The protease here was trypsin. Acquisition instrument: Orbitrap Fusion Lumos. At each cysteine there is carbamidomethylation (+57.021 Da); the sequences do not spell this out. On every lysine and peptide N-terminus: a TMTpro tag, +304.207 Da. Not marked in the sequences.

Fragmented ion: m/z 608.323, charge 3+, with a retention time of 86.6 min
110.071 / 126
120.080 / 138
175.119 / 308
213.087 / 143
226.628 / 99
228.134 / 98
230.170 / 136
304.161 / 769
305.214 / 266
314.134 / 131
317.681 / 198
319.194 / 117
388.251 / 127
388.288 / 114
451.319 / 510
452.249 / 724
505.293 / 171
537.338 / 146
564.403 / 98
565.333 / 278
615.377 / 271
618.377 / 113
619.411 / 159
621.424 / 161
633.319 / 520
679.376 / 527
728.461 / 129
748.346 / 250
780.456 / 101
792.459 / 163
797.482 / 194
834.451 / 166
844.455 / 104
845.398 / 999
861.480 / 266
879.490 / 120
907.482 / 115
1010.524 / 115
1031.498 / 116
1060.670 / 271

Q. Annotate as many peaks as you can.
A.
175.119: y1 +R
304.161: y2 +E
633.319: y5 +TID
748.346: y6 +D
845.398: y7 +P
1031.498: y9 +SV
452.249: b1 +M[Oxidation]
565.333: b2 +I
679.376: b3 +N
792.459: b4 +L
879.490: b5 +S
615.377: b3-64
728.461: b4-64
861.480: b5-18
537.338: a2
213.087: PD internal
228.134: IN internal
314.134: PDT internal
305.214: tag ion

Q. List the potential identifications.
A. M[Oxidation]INLSVPDTIDER
ID confidence: confident

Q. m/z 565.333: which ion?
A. The signal at m/z 565.333 is annotated b2: the first 2 residues (MI), charge 1+.

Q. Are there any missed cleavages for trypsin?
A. None present.

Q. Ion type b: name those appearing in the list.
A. b1, b2, b3, b4 and b5.